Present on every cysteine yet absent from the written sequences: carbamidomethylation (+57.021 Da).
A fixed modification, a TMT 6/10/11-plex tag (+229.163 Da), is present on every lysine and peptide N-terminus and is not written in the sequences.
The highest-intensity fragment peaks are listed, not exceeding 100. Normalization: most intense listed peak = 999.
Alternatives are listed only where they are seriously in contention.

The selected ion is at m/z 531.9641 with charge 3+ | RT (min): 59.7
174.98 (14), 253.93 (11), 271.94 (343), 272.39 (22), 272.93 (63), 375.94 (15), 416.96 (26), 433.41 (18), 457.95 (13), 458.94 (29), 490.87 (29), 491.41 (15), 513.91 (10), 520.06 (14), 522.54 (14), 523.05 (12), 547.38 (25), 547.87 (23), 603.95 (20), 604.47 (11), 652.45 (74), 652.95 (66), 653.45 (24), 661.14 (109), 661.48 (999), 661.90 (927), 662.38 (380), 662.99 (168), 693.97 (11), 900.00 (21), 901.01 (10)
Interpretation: LHTLGDN(deam)LLDPR (75%)
Assigned peaks:
y2: 271.94
b8 2+: 547.87
b10 2+: 661.48
b10-H2O 2+: 652.95

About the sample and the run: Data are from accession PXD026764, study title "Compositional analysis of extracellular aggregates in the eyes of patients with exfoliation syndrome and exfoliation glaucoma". Sample organism: Homo sapiens. Capsules decellularized, lysed in SDS, S-trap trypsin digestion, TMT 11-plex labeling, pH 9 reversed-phase step elution by ACN percentage, then low-pH C18 nanoLC on Orbitrap Fusion with MS3 reporter detection. Enzyme: trypsin. Spectra were recorded on Orbitrap Fusion using CID fragmentation. Fragment m/z values are accurate only to about 0.5.